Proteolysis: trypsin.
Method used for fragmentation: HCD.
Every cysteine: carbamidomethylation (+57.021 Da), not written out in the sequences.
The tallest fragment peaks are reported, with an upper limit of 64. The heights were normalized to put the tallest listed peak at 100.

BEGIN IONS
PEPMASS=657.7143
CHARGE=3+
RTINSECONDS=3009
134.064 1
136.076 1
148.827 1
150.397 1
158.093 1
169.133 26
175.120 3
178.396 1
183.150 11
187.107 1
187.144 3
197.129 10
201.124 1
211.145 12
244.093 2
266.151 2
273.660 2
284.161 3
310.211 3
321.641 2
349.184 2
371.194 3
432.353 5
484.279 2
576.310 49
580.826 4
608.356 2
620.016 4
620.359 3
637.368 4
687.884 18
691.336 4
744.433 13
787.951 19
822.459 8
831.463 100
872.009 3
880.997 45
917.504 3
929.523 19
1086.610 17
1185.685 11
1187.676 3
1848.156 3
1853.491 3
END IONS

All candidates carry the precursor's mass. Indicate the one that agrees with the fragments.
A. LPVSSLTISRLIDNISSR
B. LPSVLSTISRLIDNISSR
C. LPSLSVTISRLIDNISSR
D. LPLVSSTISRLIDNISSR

The answer is LPVSSLTISRLIDNISSR, option A. How many b and y ions does each candidate match? 16 for A, 12 for B, 11 for C and 11 for D.

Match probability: 0.99
Fragment matches: 158.093 = y1-NH3, 169.133 = int PV-CO, 175.120 = y1, 183.150 = a2, 187.107 = int VS, 197.129 = int PV, 201.124 = int SL, 211.145 = b2, 266.151 = int PVS-H2O, 284.161 = int PVS, 310.211 = b3, 349.184 = y3, 371.194 = int PVSS, 484.279 = b5, 576.310 = y5, 580.826 = y10++, 620.016 = y17+++, 637.368 = y11++, 687.884 = y12++, 691.336 = y6, 744.433 = y13++, 787.951 = y14++, 822.459 = y15-H2O++, 831.463 = y15++, 880.997 = y16++, 917.504 = y8, 929.523 = y17++